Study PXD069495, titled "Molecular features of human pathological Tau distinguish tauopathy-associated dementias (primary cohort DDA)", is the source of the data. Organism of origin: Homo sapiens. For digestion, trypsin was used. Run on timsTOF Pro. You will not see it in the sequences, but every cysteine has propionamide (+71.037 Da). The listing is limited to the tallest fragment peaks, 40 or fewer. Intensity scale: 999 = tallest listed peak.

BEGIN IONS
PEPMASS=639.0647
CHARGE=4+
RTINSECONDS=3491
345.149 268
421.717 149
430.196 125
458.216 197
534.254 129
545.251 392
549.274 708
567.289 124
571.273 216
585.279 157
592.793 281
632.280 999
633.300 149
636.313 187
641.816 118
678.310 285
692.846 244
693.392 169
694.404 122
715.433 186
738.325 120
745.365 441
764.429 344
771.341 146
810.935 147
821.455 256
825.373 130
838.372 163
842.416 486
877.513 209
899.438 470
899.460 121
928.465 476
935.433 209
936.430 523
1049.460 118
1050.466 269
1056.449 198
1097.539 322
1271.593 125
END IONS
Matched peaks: y5 at 632.28 | b4 at 549.27 | y7 at 842.42 | y8 at 899.44 | y6 at 745.37 | y4 at 545.25 | y10 at 1097.54 | b5 at 678.31 | y11++ at 592.79 | y13++ at 692.85 | b8 at 1056.45 | y3 at 458.22 | y12++ at 636.31 | b9++ at 585.28 | b10-NH3++ at 633.30 | y7++ at 421.72 | b6 at 825.37 | y19++++ at 534.25 | y12 at 1271.59 | b10++ at 641.82
Assignment: YQKEEFCGLLSSPTGPLSSCHK
Chance of being right: 99%
Could also be: -
Formula: C111H173N29O36S2
Precursor error: +10.1 ppm
Intensity explained: 59%
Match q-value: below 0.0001
Protein match: IgGFc-binding protein (FCGBP, Q9Y6R7)